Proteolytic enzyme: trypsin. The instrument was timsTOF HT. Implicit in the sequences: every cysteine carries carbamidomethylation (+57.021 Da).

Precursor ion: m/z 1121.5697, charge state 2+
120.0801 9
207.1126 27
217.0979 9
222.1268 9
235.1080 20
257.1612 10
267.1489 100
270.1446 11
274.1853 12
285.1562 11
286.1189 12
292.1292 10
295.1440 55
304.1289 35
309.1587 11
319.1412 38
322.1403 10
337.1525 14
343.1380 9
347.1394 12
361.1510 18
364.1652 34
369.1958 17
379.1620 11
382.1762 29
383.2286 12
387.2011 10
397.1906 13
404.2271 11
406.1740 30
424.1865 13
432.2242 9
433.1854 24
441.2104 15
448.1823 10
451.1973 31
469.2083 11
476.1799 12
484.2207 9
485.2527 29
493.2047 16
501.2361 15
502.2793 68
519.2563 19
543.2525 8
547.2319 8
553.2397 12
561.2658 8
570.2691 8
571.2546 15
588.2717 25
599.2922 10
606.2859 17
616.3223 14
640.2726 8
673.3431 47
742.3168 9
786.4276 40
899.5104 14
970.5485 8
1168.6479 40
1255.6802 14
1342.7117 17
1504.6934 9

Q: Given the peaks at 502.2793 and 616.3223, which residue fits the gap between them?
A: The residue matching the gap of 114.0430 is asparagine (N), residue mass 114.0429.

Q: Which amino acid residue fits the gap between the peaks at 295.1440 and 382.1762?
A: The observed gap, 87.0322, agrees with the residue mass of serine (S), 87.0320.

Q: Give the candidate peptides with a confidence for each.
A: FFSSFGNLSSPTAILGNPMVR
Match probability: 99%

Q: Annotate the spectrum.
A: 274.1853 y2+ | 502.2793 y4+ | 616.3223 y5+ | 673.3431 y6+ | 786.4276 y7+ | 899.5104 y8+ | 970.5485 y9+ | 1168.6479 y11+ | 1255.6802 y12+ | 1342.7117 y13+ | 295.1440 b2+ | 382.1762 b3+ | 469.2083 b4+ | 257.1612 y2-NH3+ | 485.2527 y4-NH3+ | 599.2922 y5-NH3+ | 364.1652 b3-H2O+ | 451.1973 b4-H2O+ | 267.1489 a2+ | 441.2104 a4+ | 207.1126 FS-CO internal | 217.0979 FS-H2O internal | 235.1080 FS internal | 270.1446 PTA internal | 285.1562 GNL internal | 292.1292 SFG internal | 304.1289 FSS-H2O internal | 319.1412 FGN internal | 322.1403 FSS internal | 379.1620 SSFG internal | 383.2286 PTAI internal | 406.1740 SFGN internal | 432.2242 FGNL internal | 120.0801 Imm-F

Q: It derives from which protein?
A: Hemoglobin subunit epsilon 1 (LOC106048582, A0A8B9DVS6, Anser cygnoides), residues 69 to 89; number of other genes with the same peptide: 1.

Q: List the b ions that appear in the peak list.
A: b2, b3 and b4.

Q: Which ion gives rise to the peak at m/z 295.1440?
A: m/z 295.1440 is b2+: the first 2 residues (FF), charge 1+.

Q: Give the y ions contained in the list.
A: y2, y4, y5, y6, y7, y8, y9, y11, y12 and y13.